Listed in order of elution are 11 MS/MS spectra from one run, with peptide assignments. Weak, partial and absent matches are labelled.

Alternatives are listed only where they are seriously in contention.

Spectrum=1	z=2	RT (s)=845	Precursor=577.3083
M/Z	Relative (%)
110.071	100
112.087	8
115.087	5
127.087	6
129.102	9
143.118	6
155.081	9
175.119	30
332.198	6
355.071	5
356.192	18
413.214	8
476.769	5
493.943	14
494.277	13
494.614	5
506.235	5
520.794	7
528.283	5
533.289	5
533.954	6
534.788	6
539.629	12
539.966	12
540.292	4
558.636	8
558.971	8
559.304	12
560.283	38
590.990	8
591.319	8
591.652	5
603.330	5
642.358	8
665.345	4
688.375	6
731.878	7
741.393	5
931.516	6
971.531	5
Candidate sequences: not identified
Measured neutral mass: 1152.602 Da

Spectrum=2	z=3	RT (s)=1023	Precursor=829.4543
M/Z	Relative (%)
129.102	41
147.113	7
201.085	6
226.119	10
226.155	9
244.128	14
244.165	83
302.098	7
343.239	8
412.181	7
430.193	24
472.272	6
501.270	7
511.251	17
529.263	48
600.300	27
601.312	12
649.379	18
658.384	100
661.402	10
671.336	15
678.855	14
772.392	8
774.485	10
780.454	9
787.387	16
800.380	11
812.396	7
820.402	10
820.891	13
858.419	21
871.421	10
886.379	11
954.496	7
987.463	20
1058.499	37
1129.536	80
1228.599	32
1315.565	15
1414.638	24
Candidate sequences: {"DTNVQIVAQTSEGKEAKISINIK": "60%", "another sequence or form": "40%"}
Measured neutral mass: 2485.341 Da
Assigned peaks: 147.113: y1, 244.165: y4++, 430.193: b4, 671.336: b6, 129.102: y1-H2O, 412.181: b4-H2O
Further peaks fit a co-eluting peptide: DADKVAAEAGEEEVPK, 2+, precursor 829.40. Ions: 302.098: b3, 529.263: b5, 600.300: b6, 787.387: y7, 800.380: b8, 858.419: y8, 871.421: b9, 987.463: y9, 1058.499: y10, 1129.536: y11, 1228.599: y12, 1315.565: b13, 1414.638: b14

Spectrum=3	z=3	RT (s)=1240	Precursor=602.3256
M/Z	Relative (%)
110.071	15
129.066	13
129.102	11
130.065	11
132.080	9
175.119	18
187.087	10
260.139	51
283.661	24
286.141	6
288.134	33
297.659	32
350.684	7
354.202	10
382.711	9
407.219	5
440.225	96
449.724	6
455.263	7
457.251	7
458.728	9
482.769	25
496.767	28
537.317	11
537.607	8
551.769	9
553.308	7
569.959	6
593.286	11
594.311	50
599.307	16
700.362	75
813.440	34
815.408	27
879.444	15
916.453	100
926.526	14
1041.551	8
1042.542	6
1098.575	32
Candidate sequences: no reliable match
Measured neutral mass: 1803.955 Da

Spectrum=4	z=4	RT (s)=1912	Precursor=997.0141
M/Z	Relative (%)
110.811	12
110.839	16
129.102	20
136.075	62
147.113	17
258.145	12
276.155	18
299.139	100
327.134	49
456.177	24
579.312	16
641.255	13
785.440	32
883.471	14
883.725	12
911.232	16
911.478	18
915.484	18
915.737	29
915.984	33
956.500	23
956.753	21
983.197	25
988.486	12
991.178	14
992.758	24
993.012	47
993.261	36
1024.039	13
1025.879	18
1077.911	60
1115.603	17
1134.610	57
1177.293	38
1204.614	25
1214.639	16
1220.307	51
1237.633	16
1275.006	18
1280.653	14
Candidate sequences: no reliable match
Measured neutral mass: 3984.027 Da

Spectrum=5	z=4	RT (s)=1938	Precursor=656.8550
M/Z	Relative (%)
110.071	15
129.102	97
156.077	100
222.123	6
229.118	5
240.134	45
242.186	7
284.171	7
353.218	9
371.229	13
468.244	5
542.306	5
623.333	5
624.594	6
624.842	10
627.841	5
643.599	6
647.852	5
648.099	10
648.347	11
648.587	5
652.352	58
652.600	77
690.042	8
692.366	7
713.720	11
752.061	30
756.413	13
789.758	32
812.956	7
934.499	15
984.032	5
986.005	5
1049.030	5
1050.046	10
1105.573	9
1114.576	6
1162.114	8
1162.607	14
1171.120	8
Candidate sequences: not identified
Measured neutral mass: 2623.391 Da

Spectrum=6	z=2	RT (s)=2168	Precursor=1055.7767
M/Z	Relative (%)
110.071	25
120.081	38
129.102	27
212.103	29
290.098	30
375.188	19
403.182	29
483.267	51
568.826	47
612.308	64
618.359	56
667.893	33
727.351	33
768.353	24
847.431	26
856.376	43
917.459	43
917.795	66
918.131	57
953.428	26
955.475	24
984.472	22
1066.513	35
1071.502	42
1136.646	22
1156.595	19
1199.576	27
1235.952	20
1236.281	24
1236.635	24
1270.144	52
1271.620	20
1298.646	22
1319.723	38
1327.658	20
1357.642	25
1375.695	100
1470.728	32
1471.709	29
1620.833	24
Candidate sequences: no reliable match
Measured neutral mass: 2109.539 Da
A peptide near this m/z would explain some peaks: SSDIIHDGAGLFSGLPNPMTVGRYHSLVVQSKEDEPNPR, 4+, precursor 1055.78. Ions: 290.098: b3, 403.182: b4, 483.267: y4, 612.308: y5, 768.353: b7, 856.376: y7, 953.428: b10, 984.472: y8, 1066.513: b11, 1071.502: y9, 1357.642: b14, 1470.728: b15

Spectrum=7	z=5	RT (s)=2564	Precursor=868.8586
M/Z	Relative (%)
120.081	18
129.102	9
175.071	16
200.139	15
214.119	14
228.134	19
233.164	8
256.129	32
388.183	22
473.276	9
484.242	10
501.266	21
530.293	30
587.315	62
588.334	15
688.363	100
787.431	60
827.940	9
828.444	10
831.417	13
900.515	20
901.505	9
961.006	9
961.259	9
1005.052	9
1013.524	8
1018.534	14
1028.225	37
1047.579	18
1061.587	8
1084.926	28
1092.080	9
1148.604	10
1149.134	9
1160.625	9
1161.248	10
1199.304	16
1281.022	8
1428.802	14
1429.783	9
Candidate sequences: unassigned
Measured neutral mass: 4339.257 Da

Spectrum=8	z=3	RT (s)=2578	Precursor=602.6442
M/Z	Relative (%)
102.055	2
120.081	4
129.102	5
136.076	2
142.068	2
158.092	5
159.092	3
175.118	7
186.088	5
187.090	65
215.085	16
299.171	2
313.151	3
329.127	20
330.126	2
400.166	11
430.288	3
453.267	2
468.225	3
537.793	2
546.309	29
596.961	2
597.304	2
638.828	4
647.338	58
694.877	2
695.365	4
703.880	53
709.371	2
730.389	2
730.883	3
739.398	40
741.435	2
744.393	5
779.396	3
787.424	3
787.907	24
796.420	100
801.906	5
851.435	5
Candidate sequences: no peptide assigned
Measured neutral mass: 1804.911 Da

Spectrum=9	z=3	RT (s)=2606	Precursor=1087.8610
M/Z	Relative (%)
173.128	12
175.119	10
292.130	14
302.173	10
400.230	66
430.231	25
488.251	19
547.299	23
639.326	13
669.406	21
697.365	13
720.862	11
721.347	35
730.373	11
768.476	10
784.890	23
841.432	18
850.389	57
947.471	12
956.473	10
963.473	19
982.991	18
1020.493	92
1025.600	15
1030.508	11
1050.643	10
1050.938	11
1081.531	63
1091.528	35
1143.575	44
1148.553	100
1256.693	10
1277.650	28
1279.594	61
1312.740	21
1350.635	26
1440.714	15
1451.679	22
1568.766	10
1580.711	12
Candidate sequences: unknown
Measured neutral mass: 3260.561 Da

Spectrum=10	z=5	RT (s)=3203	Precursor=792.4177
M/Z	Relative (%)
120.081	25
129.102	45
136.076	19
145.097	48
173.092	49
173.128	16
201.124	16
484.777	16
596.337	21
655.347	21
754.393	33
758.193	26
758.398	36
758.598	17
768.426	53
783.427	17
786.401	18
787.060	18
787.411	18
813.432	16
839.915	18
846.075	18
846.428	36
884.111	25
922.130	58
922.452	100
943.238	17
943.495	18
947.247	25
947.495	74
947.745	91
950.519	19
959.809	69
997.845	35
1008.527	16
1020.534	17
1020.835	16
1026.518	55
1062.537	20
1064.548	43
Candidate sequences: not identified
Measured neutral mass: 3957.052 Da

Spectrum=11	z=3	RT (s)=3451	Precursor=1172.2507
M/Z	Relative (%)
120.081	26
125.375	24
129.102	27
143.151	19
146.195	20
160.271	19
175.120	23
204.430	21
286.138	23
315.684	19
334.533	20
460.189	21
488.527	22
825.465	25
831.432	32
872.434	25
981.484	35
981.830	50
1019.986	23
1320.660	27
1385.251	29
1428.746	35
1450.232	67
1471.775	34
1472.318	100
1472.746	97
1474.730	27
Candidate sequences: unassigned
Measured neutral mass: 3513.730 Da

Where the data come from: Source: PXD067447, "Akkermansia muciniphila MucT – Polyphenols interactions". The specimen is from Akkermansia muciniphila ATCC BAA-835. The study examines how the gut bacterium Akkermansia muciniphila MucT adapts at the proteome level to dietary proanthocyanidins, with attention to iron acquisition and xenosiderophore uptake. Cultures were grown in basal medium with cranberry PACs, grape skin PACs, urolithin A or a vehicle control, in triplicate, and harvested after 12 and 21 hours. Conditions of this sample: strain: MucT (ATCC BAA-835); material: cells; medium: basal medium; treatment: vehicle control; time: 12 h. Proteolysis was carried out with trypsin. Fragmentation: HCD; instrument: Orbitrap Exploris 480.